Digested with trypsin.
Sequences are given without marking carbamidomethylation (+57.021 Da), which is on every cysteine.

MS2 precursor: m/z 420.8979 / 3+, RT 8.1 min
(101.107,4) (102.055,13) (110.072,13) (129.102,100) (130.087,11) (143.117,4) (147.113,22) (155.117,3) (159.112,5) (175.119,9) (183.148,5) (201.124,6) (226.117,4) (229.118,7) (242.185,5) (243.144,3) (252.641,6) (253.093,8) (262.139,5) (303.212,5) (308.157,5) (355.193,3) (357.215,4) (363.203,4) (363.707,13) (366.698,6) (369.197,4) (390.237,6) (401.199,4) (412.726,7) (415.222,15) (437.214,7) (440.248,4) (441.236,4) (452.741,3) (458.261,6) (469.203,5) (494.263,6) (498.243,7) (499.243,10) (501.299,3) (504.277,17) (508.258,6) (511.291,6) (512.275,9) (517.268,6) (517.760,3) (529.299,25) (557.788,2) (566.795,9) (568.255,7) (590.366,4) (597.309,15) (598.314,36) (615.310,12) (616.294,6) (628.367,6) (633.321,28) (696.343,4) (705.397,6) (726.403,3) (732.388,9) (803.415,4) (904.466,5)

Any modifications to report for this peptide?
Modifications to report: none.

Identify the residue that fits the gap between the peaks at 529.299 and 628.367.
The residue matching the gap of 99.068 is valine (V), residue mass 99.068.

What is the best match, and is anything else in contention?
* KVETAVENKDK, probability 99%

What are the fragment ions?
a1 (101.107) | E immonium (102.055) | y1-H2O (129.102) | y1-NH3 (130.087) | y1 (147.113) | int(VE-CO) (201.124) | int(VE) (229.118) | int(NK) (243.144) | y4^2 (252.641) | y2 (262.139) | y5-H2O^2 (308.157) | b3 (357.215) | y6^2 (366.698) | y3 (390.237) | precursor-NH3^3 (415.222) | b4-H2O (440.248) | b4-NH3 (441.236) | y8^2 (452.741) | b4 (458.261) | y4 (504.277) | y9-H2O^2 (508.258) | b5-H2O (511.291) | b5-NH3 (512.275) | y9^2 (517.268) | b5 (529.299) | b10^2 (557.788) | y10^2 (566.795) | y5-H2O (615.310) | y5-NH3 (616.294) | b6 (628.367) | y5 (633.321) | y6 (732.388) | y8 (904.466)

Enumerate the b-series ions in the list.
b3, b4, b5, b6 and b10.

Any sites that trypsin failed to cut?
The number of missed sites is 2: after K1 and K9.

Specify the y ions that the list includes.
y1, y2, y3, y4, y5, y6, y8, y9 and y10.

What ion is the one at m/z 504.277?
Assignment for m/z 504.277: y4, i.e. the last 4 residues (NKDK), charge 1+.